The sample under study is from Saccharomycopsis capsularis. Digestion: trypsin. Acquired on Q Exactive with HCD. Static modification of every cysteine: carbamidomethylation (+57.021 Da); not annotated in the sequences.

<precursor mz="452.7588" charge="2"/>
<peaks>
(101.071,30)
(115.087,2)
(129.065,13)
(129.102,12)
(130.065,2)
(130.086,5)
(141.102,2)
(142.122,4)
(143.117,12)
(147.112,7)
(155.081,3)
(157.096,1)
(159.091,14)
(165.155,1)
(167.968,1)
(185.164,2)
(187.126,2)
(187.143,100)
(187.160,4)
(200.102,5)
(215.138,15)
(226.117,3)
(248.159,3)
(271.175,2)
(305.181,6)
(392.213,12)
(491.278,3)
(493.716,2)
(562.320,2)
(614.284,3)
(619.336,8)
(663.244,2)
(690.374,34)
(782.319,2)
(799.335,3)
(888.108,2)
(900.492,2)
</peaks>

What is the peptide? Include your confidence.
{"TIAGAVSGTK": 0.99}

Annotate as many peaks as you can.
101.071 -> internal AG-CO | 129.065 -> internal AG | 129.102 -> y1-H2O | 130.086 -> y1-NH3 | 147.112 -> y1 | 187.143 -> a2 | 200.102 -> internal AGA | 215.138 -> b2 | 248.159 -> y2 | 305.181 -> y3 | 392.213 -> y4 | 491.278 -> y5 | 562.320 -> y6 | 619.336 -> y7 | 690.374 -> y8

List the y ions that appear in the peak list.
y1, y2, y3, y4, y5, y6, y7 and y8.

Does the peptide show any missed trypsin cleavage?
Count: 0.

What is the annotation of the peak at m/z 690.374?
That's y8 at m/z 690.374, in other words the last 8 residues (AGAVSGTK), charge 1+.